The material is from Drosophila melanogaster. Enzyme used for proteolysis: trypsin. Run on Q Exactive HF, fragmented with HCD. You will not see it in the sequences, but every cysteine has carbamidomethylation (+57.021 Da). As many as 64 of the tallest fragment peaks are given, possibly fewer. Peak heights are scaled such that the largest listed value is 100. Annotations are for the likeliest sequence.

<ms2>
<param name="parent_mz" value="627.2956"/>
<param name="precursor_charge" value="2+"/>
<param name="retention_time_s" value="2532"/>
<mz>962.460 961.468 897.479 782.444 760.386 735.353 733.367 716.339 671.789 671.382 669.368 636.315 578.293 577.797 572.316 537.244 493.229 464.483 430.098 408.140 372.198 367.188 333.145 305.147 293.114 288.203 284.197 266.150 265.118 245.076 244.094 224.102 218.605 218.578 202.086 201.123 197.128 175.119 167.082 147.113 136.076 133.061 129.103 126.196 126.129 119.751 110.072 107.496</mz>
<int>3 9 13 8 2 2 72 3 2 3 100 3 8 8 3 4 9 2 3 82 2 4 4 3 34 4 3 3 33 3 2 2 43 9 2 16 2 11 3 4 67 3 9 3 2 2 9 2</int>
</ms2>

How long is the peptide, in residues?
The peptide has 10 residues.

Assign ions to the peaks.
* 175.12 = y1 +R
* 537.24 = y4 +TNM[+15.9949]
* 636.32 = y5 +V
* 733.37 = y6 +P
* 367.19 = y6 2+
* 293.11 = b2 +YE
* 408.14 = b3 +D
* 372.20 = y3-CH4SO
* 572.32 = y5-CH4SO
* 669.37 = y6-CH4SO
* 716.34 = y6-NH3
* 897.48 = y8-CH4SO
* 265.12 = a2
* 197.13 = internal-PV
* 201.12 = internal-VT
* 245.08 = internal-ED
* 136.08 = Imm-Y

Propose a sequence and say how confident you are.
YEDIPVTNM[+15.9949]R
Confidence: 99%
Also possible: none

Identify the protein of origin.
dihydrolipoyllysine-residue acetyltransferase (Dlat, Q9VM14), residues 283 to 292.

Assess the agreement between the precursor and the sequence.
Taking 627.2952 as the calculated m/z, the error equals +0.7 ppm.